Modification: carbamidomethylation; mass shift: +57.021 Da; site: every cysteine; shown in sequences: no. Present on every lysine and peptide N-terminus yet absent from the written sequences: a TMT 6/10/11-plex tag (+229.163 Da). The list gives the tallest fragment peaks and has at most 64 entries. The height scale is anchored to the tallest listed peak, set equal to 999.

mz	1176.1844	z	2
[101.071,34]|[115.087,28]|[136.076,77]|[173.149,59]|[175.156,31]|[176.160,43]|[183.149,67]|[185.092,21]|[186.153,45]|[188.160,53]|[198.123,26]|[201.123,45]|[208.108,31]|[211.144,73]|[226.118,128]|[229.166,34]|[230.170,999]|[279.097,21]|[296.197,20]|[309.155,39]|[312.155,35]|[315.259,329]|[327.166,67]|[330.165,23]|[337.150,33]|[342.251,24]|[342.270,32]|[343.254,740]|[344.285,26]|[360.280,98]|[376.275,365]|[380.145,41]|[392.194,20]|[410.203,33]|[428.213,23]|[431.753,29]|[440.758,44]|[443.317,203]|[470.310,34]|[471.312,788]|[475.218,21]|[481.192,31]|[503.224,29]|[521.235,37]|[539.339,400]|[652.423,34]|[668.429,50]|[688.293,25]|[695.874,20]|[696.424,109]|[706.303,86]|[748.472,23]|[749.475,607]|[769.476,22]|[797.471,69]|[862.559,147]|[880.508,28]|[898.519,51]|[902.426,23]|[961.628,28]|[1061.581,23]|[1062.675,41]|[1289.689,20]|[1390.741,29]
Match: LQPQTTYDITVLPIYK (0.99)
Elemental formula: C105[13C]8H181N21[15N]2O30
Monoisotopic mass: 2350.3554 Da
Precursor mass error: -0.5 ppm
Share of listed intensity explained: 87%
Backbone bonds with an ion: 13 of 15
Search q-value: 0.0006
Species: Homo sapiens
Precursor neutral mass: 2350.354 Da
Assigned peaks:
intact tag 230.170
b2 471.312
b1 343.254
y4 749.475
y2 539.339
y1 376.275
a1 315.259
a2 443.317
y5 862.559
int. QP 226.118
b4 696.424
int. PQTTYD 706.303
Imm-Y 136.076
int. LP 211.144
b5 797.471
int. PQT 327.166
int. LP-CO 183.149
b6 898.519
a4 668.429
int. TV 201.123
int. TYD 380.145
y7 1062.675
int. PQT-H2O 309.155
int. DIT-H2O 312.155
y3 652.423
Imm-Q 101.071
int. TTYD 481.192
b10 1390.741
y6 961.628
b6-H2O 880.508
int. QP-CO 198.123
b7 1061.581
int. PQTT 428.213
int. DIT 330.165
a5 769.476
int. YD 279.097
b9 1289.689

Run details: Taxon: Homo sapiens. Enzymatic digestion was performed using trypsin. The instrument was Q Exactive, and the fragmentation method was HCD.